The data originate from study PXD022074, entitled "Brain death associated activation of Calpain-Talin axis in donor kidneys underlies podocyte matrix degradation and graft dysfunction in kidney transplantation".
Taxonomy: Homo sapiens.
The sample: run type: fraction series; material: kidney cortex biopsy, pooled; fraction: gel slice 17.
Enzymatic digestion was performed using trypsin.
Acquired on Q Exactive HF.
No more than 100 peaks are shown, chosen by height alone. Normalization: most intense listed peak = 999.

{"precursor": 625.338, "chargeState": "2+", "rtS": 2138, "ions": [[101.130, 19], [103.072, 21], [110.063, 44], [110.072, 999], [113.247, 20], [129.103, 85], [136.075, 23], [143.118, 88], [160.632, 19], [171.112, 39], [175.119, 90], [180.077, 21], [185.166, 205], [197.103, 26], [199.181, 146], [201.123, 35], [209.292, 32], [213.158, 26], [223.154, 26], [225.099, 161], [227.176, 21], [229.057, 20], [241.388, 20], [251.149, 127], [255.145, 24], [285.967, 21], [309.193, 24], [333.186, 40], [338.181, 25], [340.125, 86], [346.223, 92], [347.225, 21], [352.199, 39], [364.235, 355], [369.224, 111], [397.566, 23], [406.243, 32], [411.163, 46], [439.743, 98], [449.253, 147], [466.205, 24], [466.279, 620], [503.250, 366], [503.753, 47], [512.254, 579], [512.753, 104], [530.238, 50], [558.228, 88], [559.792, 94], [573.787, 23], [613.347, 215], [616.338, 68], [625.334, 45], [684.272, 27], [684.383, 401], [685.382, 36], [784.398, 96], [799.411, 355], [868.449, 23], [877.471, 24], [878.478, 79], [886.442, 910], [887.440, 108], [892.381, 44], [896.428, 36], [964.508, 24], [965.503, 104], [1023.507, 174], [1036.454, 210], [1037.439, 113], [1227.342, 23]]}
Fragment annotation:
mz,ion
175.119,y1+ +R
369.224,y3+ +PP
466.279,y4+ +P
613.347,y5+ +F
684.383,y6+ +A
799.411,y7+ +D
886.442,y8+ +S
1023.507,y9+ +H
512.254,y9++
227.176,b2+ +LL
364.235,b3+ +H
784.398,b7+
255.145,y2-NH3+
352.199,y3-NH3+
449.253,y4-NH3+
503.250,y9-H2O++
559.792,y10-H2O++
346.223,b3-H2O+
199.181,a2+
616.338,precursor-H2O++
197.103,int. HS-CO
223.154,int. LH-CO
225.099,int. HS
251.149,int. LH
338.181,int. LHS
340.125,int. HSD
411.163,int. HSDA
110.072,immonium H
347.225,b3-H2O+ isotope
503.753,y9-H2O++ isotope
512.753,y9++ isotope
685.382,y6+ isotope
887.440,y8+ isotope
Candidates:
1. LLHSDAFPPPR - 99%
Calculated monoisotopic mass: 1248.6615 Da | Share of listed intensity explained: 78% | Bonds covered: 8 of 10 | Taxon: Homo sapiens | Precursor neutral mass: 1248.661 Da | Order not fixed by the main ion series: none